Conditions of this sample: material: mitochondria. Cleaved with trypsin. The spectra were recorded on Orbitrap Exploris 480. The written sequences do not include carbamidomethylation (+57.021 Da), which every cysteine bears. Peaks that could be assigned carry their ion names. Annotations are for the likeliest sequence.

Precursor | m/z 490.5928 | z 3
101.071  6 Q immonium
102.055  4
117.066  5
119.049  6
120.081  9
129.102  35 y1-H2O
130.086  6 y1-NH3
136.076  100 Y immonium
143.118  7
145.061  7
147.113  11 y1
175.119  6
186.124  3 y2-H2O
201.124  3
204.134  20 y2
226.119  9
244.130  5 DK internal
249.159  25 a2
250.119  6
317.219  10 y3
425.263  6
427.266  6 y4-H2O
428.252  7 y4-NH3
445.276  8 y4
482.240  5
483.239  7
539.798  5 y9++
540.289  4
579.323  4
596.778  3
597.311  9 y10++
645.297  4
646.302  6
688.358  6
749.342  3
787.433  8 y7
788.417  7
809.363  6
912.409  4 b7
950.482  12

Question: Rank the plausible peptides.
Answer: YIDKYDNIQIGK (99%)